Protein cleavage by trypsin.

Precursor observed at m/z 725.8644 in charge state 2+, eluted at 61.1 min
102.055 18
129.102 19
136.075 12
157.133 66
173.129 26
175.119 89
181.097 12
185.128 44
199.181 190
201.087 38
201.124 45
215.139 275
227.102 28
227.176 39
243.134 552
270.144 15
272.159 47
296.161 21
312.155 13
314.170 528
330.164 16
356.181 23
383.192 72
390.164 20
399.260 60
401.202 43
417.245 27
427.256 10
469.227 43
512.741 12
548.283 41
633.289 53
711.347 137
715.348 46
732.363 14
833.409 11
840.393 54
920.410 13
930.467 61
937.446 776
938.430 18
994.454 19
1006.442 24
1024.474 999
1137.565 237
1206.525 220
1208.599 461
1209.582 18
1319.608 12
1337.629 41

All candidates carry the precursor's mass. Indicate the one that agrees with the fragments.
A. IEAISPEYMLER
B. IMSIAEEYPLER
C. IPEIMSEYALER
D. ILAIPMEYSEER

Answer: A, IEAISPEYMLER. Matches among the b and y ions: 15 for A, 4 for B, 3 for C and 3 for D.

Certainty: secure
Fragment annotation:
* 102.06 = E immonium
* 136.08 = Y immonium
* 157.13 = int. AI-CO
* 173.13 = int. IS-CO
* 175.12 = y1+
* 185.13 = int. AI
* 201.09 = int. EA
* 201.12 = int. IS
* 215.14 = a2+
* 227.10 = int. PE
* 243.13 = b2+
* 272.16 = int. AIS
* 296.16 = b3-H2O+
* 314.17 = b3+
* 390.16 = int. PEY
* 399.26 = a4+
* 401.20 = int. EAIS
* 417.25 = y3+
* 427.26 = b4+
* 469.23 = y7++
* 512.74 = y8++
* 548.28 = y4+
* 711.35 = y5+
* 840.39 = y6+
* 920.41 = y7-NH3+
* 937.45 = y7+
* 1024.47 = y8+
* 1137.57 = y9+
* 1208.60 = y10+
* 1337.63 = y11+